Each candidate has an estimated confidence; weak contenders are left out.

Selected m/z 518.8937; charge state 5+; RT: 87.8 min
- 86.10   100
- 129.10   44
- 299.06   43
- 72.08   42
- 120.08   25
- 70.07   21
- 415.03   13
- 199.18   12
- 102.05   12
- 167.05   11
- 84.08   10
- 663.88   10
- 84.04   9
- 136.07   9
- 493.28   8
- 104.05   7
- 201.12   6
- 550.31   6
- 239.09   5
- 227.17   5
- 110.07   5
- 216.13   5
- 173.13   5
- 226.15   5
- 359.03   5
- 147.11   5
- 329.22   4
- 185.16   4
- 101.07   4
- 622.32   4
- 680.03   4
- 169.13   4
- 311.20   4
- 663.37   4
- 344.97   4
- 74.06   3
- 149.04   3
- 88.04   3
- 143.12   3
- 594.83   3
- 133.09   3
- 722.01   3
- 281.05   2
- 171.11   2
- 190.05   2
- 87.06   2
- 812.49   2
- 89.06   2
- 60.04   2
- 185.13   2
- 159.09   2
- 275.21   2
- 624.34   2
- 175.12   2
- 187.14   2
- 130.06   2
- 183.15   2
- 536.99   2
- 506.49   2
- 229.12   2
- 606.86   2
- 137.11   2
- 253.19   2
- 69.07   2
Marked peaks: 147.11 y1 +K | 74.06 y1²⁺ | 275.21 y2 +K | 493.28 y4 +SM | 622.32 y5 +E | 216.13 b2 +SK | 329.22 b3 +L | 129.10 y1-H2O | 311.20 b3-H2O | 60.04 a1 | 199.18 internal-LI-CO | 201.12 internal-DL-CO | 226.15 internal-PK | 227.17 internal-LI | 229.12 internal-DL | 70.07 imm P | 72.08 imm V | 84.04 imm E-H2O | 84.08 imm K-NH3 | 86.10 imm L/I | 88.04 imm D | 101.07 imm Q | 102.05 imm E | 104.05 imm M | 120.08 imm F
Sequence: SKLPKPVQDLIKM[Oxidation]IFDVESMKK
Match confidence: 90%
Other candidates: none
Modified residues: oxidation on M13
Monoisotopic mass: 2589.4274 Da
Matched intensity: 65%
Taxon: Homo sapiens
Measured neutral mass: 2589.432 Da
Stretches of unproven order: S1-K2, P4-V17, S19-M20

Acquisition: Species: Homo sapiens. The sample: strain: U2OS; material: cells; method: SILAC labelling, Q Exactive. Proteins were subjected to digestion with trypsin. Fragment ions were generated by HCD.